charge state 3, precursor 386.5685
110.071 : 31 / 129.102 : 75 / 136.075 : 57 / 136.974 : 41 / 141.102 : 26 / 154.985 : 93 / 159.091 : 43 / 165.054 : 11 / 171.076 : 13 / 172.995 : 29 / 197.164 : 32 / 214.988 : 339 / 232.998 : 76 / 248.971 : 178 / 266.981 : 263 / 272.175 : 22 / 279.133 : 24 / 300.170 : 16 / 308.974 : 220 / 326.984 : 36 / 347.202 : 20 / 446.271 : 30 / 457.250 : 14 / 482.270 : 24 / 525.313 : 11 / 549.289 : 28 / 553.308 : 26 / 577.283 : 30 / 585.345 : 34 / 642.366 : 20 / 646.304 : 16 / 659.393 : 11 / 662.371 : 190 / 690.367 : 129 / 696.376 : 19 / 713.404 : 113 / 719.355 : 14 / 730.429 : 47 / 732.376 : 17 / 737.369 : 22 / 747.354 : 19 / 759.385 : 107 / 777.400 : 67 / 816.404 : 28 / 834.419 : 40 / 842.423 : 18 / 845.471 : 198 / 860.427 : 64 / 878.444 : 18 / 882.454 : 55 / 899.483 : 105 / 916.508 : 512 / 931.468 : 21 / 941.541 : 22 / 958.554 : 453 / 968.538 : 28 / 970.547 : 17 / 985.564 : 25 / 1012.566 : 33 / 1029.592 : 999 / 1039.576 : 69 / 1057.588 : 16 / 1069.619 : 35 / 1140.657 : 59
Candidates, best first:
#1 KLWQRVTRA (confidence 99%)
Elemental formula: C52H88N18O12; Calculated mass: 1156.6829 Da; Error: +0.7 ppm; Cleavages seen: 5 of 8; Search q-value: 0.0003; From protein: Oxysterol-binding protein-related protein 8 (OSBPL8, Q9BZF1); Observed mass: 1156.684 Da; Residues the ladder does not order: Q4-R5, T7-A9
Peak identities:
110.071 : 31 n/a / 129.102 : 75 n/a / 136.075 : 57 n/a / 136.974 : 41 n/a / 141.102 : 26 n/a / 154.985 : 93 n/a / 159.091 : 43 immonium W / 165.054 : 11 n/a / 171.076 : 13 n/a / 172.995 : 29 n/a / 197.164 : 32 n/a / 214.988 : 339 n/a / 232.998 : 76 n/a / 248.971 : 178 n/a / 266.981 : 263 n/a / 272.175 : 22 n/a / 279.133 : 24 n/a / 300.170 : 16 n/a / 308.974 : 220 n/a / 326.984 : 36 n/a / 347.202 : 20 y3 / 446.271 : 30 y4 / 457.250 : 14 n/a / 482.270 : 24 n/a / 525.313 : 11 n/a / 549.289 : 28 n/a / 553.308 : 26 n/a / 577.283 : 30 n/a / 585.345 : 34 y5-NH3 / 642.366 : 20 n/a / 646.304 : 16 n/a / 659.393 : 11 n/a / 662.371 : 190 n/a / 690.367 : 129 n/a / 696.376 : 19 n/a / 713.404 : 113 y6-NH3 / 719.355 : 14 n/a / 730.429 : 47 y6 / 732.376 : 17 n/a / 737.369 : 22 n/a / 747.354 : 19 n/a / 759.385 : 107 n/a / 777.400 : 67 n/a / 816.404 : 28 n/a / 834.419 : 40 n/a / 842.423 : 18 n/a / 845.471 : 198 n/a / 860.427 : 64 n/a / 878.444 : 18 n/a / 882.454 : 55 n/a / 899.483 : 105 y7-NH3 / 916.508 : 512 y7 / 931.468 : 21 n/a / 941.541 : 22 n/a / 958.554 : 453 n/a / 968.538 : 28 n/a / 970.547 : 17 n/a / 985.564 : 25 n/a / 1012.566 : 33 y8-NH3 / 1029.592 : 999 y8 / 1039.576 : 69 n/a / 1057.588 : 16 n/a / 1069.619 : 35 n/a / 1140.657 : 59 n/a

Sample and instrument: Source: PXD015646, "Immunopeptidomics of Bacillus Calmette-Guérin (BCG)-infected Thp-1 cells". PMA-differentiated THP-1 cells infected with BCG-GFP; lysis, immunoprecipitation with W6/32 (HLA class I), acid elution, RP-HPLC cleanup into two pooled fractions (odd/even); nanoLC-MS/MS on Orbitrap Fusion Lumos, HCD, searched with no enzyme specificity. Experimental condition: organism: Homo sapiens infected with Mycobacterium bovis BCG; strain: THP-1; material: macrophage-like cells (PMA-differentiated); treatment: infection with BCG-GFP; extract: HLA class I-bound peptides (W6/32 immunoprecipitation); fraction: pooled odd HPLC fractions. The peptides were analyzed without enzymatic digestion. MS/MS acquired on Orbitrap Fusion Lumos.